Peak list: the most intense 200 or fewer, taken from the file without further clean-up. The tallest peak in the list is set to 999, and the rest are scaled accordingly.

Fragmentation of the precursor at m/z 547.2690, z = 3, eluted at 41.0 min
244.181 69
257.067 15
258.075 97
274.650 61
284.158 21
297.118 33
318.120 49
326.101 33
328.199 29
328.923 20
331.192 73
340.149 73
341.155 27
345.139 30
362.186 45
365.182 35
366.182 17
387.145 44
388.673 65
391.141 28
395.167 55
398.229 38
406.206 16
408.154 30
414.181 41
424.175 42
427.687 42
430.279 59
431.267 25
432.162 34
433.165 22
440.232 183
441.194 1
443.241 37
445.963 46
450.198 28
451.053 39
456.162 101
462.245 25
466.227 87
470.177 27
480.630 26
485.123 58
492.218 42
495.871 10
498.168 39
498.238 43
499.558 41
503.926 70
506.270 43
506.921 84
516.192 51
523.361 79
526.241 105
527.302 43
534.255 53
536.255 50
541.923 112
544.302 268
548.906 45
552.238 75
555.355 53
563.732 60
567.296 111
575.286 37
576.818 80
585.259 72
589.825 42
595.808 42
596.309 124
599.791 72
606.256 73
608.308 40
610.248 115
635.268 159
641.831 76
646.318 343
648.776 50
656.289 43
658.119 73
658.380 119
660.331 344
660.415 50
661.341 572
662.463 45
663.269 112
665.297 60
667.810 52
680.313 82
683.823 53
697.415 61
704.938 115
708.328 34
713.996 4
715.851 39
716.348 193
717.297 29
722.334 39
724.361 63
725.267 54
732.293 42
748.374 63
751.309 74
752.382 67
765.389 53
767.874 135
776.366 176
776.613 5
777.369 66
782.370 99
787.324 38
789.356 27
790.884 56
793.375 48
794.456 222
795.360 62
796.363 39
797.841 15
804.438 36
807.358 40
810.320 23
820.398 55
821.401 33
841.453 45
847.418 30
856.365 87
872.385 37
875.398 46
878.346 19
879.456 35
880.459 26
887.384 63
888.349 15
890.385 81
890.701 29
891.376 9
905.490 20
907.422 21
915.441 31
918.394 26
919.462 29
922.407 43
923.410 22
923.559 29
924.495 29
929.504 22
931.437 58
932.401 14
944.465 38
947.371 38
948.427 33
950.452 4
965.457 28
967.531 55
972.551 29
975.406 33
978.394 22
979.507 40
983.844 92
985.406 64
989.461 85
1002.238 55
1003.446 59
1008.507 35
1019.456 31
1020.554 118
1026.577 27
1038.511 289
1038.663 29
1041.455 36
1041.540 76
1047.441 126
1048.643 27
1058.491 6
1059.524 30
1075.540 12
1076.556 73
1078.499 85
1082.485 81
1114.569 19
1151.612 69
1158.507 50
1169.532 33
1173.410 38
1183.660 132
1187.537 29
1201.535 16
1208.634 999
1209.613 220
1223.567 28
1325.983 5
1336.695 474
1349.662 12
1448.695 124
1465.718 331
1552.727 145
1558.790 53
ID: SSEQGLDEHINVSPK
Conf.: 0.99
Mods: none
Formula: C68H110N20O27
Share of listed intensity explained: 29%
Bonds covered: 9 of 14
Organism: Homo sapiens
Observed mass: 1638.785 Da
Residues the ladder does not order: H9-I10, N11-V12, S13-K15
Explained peaks: {"331.19": "y3", "544.30": "y5", "794.46": "y7", "462.25": "y8^2", "1038.51": "y9", "1151.61": "y10", "1208.63": "y11", "1336.70": "y12", "1465.72": "y13", "717.30": "b7", "905.49": "y8-H2O", "567.30": "y10-H2O^2", "595.81": "y11-H2O^2", "596.31": "y11-NH3^2", "660.33": "y12-NH3^2", "1448.70": "y13-NH3", "724.36": "y13-H2O^2", "767.87": "y14-H2O^2", "585.26": "b6-NH3", "1078.50": "b10-H2O", "820.40": "precursor^2", "284.16": "internal-VSP", "345.14": "internal-SEQ"}

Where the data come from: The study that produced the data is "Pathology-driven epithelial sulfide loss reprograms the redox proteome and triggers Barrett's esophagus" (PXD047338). The sample is from Homo sapiens. Experimental condition: material: esophageal biopsy. Protein digestion was performed with trypsin. Run on timsTOF Pro 2.